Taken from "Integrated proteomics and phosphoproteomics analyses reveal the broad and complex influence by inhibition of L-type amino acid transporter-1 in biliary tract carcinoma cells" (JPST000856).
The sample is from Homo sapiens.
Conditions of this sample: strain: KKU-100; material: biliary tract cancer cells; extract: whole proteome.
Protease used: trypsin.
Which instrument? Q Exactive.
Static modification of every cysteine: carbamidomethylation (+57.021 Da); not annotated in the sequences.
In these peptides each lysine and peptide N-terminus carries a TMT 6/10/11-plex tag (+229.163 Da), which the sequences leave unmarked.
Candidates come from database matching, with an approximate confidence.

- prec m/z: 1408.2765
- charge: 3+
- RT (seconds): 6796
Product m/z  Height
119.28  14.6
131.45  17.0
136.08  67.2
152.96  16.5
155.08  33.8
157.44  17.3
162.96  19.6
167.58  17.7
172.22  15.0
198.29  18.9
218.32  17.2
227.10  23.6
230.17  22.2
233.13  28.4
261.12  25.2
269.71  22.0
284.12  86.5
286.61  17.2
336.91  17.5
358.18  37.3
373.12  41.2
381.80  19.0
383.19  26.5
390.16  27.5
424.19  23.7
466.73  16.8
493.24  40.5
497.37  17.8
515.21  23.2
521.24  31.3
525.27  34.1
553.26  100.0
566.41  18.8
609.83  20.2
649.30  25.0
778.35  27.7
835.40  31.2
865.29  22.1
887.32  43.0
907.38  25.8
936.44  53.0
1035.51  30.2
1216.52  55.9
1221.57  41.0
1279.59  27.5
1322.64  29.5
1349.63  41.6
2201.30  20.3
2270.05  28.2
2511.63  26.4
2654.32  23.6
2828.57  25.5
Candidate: YCPQGTVADGAPSGTGDCPDPGEVPEYPPYYQEEAGY [weak]
Observed mass: 4221.808 Da
Labelled peaks: 1216.52 [y10], 553.26 [b2], 835.40 [b5], 936.44 [b6], 1035.51 [b7], 1221.57 [b9], 1349.63 [b11], 525.27 [a2], 284.12 [internal PGE], 358.18 [internal YPP], 373.12 [internal DCP], 383.19 [internal PGEV], 390.16 [internal PEY], 424.19 [internal PYY], 515.21 [internal PSGTGD], 521.24 [internal YPPY], 649.30 [internal PPYYQ], 136.08 [Imm-Y], 230.17 [intact tag]